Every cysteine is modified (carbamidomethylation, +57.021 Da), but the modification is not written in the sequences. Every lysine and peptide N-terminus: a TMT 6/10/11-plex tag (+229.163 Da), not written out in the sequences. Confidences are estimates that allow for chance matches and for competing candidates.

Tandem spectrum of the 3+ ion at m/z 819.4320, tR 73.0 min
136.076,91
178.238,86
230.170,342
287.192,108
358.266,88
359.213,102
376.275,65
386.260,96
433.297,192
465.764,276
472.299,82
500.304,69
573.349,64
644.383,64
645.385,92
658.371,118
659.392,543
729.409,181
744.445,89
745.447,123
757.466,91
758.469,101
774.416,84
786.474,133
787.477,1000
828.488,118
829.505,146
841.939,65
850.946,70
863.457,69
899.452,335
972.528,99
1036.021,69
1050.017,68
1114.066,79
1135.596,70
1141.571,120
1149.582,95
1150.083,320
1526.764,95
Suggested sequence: GVNTGAVGSYIYDRDPEGK (99%)
Modified residues: only the fixed ones | Calculated mass: 2455.2749 Da | Precursor error: -0.3 ppm | Bond coverage: 12 of 18 | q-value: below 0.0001 | Order not shown by the fragments: T4-G5, V7-S9, I11-D13, P16-E17
Annotation:
- 376.275: y1
- 433.297: y2
- 659.392: y4
- 774.416: y5
- 465.764: y6++
- 1036.021: y17++
- 287.192: b1
- 386.260: b2
- 500.304: b3
- 658.371: b5
- 729.409: b6
- 972.528: b9
- 1135.596: b10
- 1526.764: b13
- 841.939: b14++
- 899.452: b15++
- 358.266: a2
- 136.076: immonium Y
- 230.170: intact tag

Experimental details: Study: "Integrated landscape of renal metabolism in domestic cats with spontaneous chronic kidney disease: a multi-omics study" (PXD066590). The biological material was derived from Felis catus. Sample conditions: material: kidney medulla. Proteolysis: trypsin. The peptides were measured on Orbitrap Fusion Lumos.